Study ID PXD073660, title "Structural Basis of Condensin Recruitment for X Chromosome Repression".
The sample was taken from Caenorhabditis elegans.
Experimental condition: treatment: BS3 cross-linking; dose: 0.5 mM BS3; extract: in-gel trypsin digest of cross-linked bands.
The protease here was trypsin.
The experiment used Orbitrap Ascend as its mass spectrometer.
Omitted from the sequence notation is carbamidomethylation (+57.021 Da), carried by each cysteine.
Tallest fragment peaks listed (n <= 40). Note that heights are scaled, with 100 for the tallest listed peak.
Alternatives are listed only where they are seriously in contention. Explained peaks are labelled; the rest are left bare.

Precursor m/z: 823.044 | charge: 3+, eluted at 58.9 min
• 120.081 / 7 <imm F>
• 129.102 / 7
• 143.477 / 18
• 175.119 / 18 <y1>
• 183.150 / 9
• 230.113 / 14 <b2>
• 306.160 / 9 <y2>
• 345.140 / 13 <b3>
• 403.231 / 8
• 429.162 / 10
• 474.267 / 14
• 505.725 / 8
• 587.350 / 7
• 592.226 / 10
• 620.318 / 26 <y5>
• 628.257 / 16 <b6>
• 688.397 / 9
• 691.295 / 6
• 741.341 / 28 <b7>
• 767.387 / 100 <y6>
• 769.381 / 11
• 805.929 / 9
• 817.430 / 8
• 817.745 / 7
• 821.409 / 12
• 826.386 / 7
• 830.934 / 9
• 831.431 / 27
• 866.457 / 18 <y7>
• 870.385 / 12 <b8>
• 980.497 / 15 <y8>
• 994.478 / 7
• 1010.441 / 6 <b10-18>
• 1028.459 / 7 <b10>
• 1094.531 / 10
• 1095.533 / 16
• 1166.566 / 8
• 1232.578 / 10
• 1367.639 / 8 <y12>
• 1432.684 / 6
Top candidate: TQDPDAIEGTASDANNVFSNLMR selected as M+1
Estimated confidence: moderate
Other candidates: TQDPDAIEGTASDAN(deam)NVFSNLMR - very weak
Protein match: Condensin complex subunit dpy-26 (dpy-26, G5EGE9)
Location: 1208-1230
Taxon: Caenorhabditis elegans